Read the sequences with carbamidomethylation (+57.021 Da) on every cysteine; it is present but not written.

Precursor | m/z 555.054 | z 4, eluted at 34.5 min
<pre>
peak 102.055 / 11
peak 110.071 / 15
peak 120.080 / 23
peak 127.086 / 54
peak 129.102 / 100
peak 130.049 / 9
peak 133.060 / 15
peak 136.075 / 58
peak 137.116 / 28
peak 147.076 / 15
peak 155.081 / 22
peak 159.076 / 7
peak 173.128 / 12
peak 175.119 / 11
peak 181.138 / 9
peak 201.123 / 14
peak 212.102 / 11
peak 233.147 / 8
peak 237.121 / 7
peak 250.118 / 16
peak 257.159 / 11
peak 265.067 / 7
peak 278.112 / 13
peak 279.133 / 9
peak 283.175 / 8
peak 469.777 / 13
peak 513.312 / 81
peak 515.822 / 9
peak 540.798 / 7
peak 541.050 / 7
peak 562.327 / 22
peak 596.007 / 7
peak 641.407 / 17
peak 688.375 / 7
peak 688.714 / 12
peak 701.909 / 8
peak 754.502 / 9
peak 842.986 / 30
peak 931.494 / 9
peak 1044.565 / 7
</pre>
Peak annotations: 175.119 is y1+ +R, 513.312 is y4+ +PIQ, 257.159 is y4++, 641.407 is y5+ +K, 515.822 is y8++ +LYL, 701.909 is y11++ +KED, 842.986 is y14++ +PGK, 562.327 is y14+++, 596.007 is y15+++ +T, 688.375 is y17+++ +NY, 540.798 is y18++++ +P, 155.081 is b2+ +GP, 127.086 is a2+, 212.102 is internal PN, 250.118 is internal NY-CO, 278.112 is internal NY, 283.175 is internal PGK, 102.055 is imm(E), 136.075 is imm(Y), 541.050 is y18++++ iso1, 688.714 is y17+++ iso1
Best match: GPNYTPGKKEDLYLKPIQR
Est. probability: 99%
Monoisotopic mass: 2216.1954 Da; Bond coverage: 9 of 18; Measured neutral mass: 2216.187 Da

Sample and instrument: The sample comes from Homo sapiens. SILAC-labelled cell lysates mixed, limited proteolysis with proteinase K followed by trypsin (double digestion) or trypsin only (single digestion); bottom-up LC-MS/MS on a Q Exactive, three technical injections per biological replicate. Experimental condition: material: cell lysate; method: SILAC, Q Exactive; silac pair: MCF-10A vs MCF-7. Precursor fragmentation: HCD.